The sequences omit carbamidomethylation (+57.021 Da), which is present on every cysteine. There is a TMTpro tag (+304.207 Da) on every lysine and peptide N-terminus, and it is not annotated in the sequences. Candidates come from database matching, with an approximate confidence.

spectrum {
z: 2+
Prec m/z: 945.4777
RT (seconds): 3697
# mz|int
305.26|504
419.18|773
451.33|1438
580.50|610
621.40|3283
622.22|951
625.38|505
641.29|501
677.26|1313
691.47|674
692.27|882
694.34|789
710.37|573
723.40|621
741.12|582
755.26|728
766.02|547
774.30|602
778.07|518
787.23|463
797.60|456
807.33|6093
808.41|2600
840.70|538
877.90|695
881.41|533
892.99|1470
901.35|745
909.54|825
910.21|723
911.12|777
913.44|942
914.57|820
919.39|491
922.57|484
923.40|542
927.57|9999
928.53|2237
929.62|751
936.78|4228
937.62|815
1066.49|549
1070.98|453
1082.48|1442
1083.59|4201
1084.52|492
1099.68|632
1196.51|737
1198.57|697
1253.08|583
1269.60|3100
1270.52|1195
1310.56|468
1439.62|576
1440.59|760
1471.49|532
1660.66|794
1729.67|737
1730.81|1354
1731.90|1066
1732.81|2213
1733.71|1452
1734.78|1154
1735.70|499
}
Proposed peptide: NSDADFQNNEK
Chance of being right: 0.99
Other possibilities: none
PTMs: only the fixed ones
Monoisotopic mass: 1888.9412 Da
Error: -0.2 ppm
Explained intensity: 47%
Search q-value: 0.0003
Protein match: E3 SUMO-protein ligase NSE2 (NSMCE2, Q96MF7)
Residues: 115-125
Measured neutral mass: 1888.941 Da
Annotation: b1 = 419.18, y1 = 451.33, y2 = 580.50, b3 = 621.40, b3+i = 622.22, y3-17 = 677.26, b4 = 692.27, y3 = 694.34, b5 = 807.33, y4 = 808.41, y5-17 = 919.39, parent-18^2 = 936.78, y6-17 = 1066.49, b7 = 1082.48, y6 = 1083.59, y6+i = 1084.52, b8 = 1196.51, y7 = 1198.57, y8 = 1269.60, y8+i = 1270.52, b9 = 1310.56, b10 = 1439.62

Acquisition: Species: Homo sapiens. Biotin-labelled proteins captured on streptavidin magnetic beads, eluted by boiling, digested, TMT labelled, peptides fractionated; LC-MS/MS on Q Exactive Orbitrap. Recorded for this sample: strain: HEK293; material: streptavidin pulldown of cell lysate; extract: biotinylated proteins (BASU proximity labelling, streptavidin enrichment); mixed conditions: ZIKV sfRNA-BoxB or control RNA motif, Zika virus or mock infection. The protease used was trypsin. Spectra were acquired by CID fragmentation; the instrument was Q Exactive HF. The fragment scans are low resolution (about ±0.5 m/z).